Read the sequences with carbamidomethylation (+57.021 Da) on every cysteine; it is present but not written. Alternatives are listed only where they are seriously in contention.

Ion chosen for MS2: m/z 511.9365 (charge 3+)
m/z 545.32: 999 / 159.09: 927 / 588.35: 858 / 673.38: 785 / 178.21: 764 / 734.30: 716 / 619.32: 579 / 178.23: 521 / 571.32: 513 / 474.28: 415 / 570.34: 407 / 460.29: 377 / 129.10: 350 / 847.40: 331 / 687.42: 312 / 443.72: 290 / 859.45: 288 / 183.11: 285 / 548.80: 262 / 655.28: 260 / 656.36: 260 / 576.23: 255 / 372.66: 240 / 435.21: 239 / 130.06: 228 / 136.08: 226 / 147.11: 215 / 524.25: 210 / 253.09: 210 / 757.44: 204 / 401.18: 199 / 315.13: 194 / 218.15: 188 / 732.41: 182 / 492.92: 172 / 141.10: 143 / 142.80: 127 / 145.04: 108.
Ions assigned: 147.11 [y1 +K]; 218.15 [y2 +A]; 460.29 [y3 +K[GG]]; 588.35 [y4 +Q]; 687.42 [y5 +V]; 734.30 [b6]; 847.40 [b7 +L]; 129.10 [y1-H2O]; 570.34 [y4-H2O]; 571.32 [y4-NH3]
Top candidate: [Acetyl]-TMDKSELVQK[GG]AK, probability 99%
Modifications: acetylation on the N-terminus and a diglycine remnant of ubiquitin on K10; Calculated mass: 1532.7868 Da; Error: +0.5 ppm; Matched intensity: 31%; Backbone bonds with an ion: 6 of 11; Organism: Homo sapiens; Neutral mass: 1532.788 Da; Order not shown by the fragments: T1-E6

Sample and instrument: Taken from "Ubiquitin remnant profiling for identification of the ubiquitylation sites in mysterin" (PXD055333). Organism(s): Homo sapiens. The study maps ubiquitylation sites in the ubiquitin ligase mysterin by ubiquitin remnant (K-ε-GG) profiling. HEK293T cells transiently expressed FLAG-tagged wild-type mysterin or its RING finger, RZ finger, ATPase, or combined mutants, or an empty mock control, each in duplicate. Digestion of the proteins employed trypsin. Mass spectrometer Orbitrap Fusion Lumos, fragmentation HCD.